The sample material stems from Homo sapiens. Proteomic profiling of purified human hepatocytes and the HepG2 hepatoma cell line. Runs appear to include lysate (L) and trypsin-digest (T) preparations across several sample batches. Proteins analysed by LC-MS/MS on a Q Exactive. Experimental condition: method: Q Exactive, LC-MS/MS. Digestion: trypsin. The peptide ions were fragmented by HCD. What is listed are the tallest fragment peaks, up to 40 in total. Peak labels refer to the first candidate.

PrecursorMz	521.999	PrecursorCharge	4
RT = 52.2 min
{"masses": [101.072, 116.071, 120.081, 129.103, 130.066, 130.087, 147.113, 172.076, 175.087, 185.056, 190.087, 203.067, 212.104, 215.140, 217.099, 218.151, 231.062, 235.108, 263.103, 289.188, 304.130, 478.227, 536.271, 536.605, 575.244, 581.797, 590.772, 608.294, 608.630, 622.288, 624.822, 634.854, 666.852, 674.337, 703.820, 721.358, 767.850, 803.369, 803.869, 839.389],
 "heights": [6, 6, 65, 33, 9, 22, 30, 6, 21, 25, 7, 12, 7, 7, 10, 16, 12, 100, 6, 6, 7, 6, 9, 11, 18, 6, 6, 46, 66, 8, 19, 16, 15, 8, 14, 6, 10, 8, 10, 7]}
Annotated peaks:
mz,ion
147.113,y1
218.151,y2
289.188,y3
624.822,y11^2+
536.271,y14^3+
608.294,y16^3+
263.103,b2
129.103,y1-H2O
130.087,y1-NH3
235.108,a2
101.072,imm. Q
120.081,imm. F
536.605,y14^3+ isotope
608.630,y16^3+ isotope
First choice: DFSESRN(+0.98)NRFSTPEQAAK, probability 75%; alternatively DFSESRNN(+0.98)RFSTPEQAAK, probability 10%; alternatively DFSESRNNRFSTPEQ(+0.98)AAK, probability 5%
The fragments leave the site open.
Protein match: Heterogeneous nuclear ribonucleoprotein L (HNRNPL, P14866)
Measured neutral mass: 2083.967 Da